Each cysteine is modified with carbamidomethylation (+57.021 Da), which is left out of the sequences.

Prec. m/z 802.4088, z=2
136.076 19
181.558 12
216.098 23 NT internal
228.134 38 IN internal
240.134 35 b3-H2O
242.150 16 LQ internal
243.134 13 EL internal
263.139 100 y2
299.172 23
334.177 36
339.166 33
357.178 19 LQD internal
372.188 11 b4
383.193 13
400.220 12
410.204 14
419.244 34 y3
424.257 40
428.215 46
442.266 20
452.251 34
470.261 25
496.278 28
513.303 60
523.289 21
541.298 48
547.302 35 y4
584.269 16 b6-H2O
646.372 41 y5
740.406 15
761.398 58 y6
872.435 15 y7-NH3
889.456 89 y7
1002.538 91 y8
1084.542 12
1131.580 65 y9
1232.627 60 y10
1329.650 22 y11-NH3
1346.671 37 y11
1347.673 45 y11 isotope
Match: GSINTELQDVQRIM - firm
Modified residues: none
Error: -0.3 ppm
Protein match: Vesicle-trafficking protein SEC22b (SEC22B, O75396)
Protein positions: 136-149
Taxon: Homo sapiens
Termini: one end was not made by the enzyme

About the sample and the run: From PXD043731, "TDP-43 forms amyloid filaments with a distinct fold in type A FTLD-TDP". Sample source (organism): Homo sapiens. The protease used was chymotrypsin. The spectra come from Orbitrap Eclipse, and fragmentation was by HCD.